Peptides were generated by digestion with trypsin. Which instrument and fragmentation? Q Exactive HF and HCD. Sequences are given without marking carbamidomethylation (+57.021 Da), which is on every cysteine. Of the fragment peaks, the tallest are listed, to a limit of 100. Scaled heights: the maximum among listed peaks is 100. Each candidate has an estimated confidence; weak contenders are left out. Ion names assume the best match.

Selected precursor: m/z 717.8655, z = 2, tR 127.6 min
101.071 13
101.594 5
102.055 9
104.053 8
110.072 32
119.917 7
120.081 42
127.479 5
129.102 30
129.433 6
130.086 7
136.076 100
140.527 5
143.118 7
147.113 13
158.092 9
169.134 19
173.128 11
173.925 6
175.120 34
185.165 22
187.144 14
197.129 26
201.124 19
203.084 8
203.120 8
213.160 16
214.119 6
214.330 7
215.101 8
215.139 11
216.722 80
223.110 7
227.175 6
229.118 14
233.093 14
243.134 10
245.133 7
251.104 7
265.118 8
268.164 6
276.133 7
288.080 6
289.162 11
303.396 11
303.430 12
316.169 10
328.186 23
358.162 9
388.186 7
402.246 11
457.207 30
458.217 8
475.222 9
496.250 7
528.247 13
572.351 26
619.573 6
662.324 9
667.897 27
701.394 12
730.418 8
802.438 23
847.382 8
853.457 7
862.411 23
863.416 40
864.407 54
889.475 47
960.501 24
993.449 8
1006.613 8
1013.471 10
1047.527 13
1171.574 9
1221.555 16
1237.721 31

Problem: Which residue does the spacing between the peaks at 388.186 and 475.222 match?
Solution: The gap amounts to 87.036; the matching residue is serine (S) at residue mass 87.032.

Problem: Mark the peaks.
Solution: 175.120 is y1 | 289.162 is y2 | 402.246 is y3 | 572.351 is y5 | 701.394 is y6 | 802.438 is y7 | 889.475 is y8 | 960.501 is y9 | 388.186 is b3 | 475.222 is b4 | 158.092 is y1-NH3 | 457.207 is b4-H2O | 528.247 is b5-H2O | 197.129 is a2 | 101.071 is imm. Q | 102.055 is imm. E | 136.076 is imm. Y

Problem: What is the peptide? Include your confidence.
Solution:
1. (-17.03)-QLYSASTEGLLNR, very high

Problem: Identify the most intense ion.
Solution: The signal at m/z 136.076 is annotated imm. Y: the immonium ion of tyrosine.

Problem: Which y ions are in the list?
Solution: y1, y2, y3, y5, y6, y7, y8 and y9.

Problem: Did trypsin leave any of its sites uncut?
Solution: Missed cleavages: none.

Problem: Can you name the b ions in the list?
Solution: b3 and b4.